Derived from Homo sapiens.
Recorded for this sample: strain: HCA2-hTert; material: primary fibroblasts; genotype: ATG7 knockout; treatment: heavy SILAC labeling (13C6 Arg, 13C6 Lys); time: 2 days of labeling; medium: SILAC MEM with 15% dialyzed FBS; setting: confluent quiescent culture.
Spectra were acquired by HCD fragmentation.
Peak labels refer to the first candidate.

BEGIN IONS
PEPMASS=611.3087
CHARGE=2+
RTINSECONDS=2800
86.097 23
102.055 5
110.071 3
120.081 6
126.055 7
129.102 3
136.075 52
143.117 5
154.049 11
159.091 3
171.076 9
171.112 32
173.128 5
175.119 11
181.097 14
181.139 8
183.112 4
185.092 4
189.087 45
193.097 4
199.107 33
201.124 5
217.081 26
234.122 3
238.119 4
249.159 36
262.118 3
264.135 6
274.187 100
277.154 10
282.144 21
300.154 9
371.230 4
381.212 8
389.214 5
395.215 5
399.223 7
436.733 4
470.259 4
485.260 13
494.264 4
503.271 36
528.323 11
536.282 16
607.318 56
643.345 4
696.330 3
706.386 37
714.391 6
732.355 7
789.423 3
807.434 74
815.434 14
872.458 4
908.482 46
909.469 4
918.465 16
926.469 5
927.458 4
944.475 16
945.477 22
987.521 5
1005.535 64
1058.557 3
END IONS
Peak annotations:
m/z 102.055: immonium E
m/z 120.081: immonium F
m/z 143.117: int. VA-CO
m/z 171.112: int. VA
m/z 173.128: int. TV-CO
m/z 175.119: y1
m/z 181.097: int. PT-H2O
m/z 183.112: int. TV-H2O
m/z 189.087: a2
m/z 199.107: int. PT
m/z 201.124: int. TV
m/z 217.081: b2
m/z 274.187: y2
m/z 282.144: int. PTT-H2O
m/z 300.154: int. PTT
m/z 389.214: y3
m/z 395.215: y7-H2O++
m/z 399.223: int. PTTV
m/z 470.259: int. PTTVA
m/z 494.264: y9-H2O++
m/z 503.271: y9++
m/z 536.282: y4
m/z 607.318: y5
m/z 706.386: y6
m/z 789.423: y7-H2O
m/z 807.434: y7
m/z 908.482: y8
m/z 987.521: y9-H2O
m/z 1005.535: y9
Peptide: SEPTTVAFDVR, 0.99
Elemental formula: C53H84N14O19
Mass error: -0.7 ppm
Explained intensity: 67%
Bonds covered: 9 of 10
Protein match: Myeloid-derived growth factor (MYDGF, Q969H8)
Protein positions: 33-43
Precursor neutral mass: 1220.603 Da
Residues the ladder does not order: S1-E2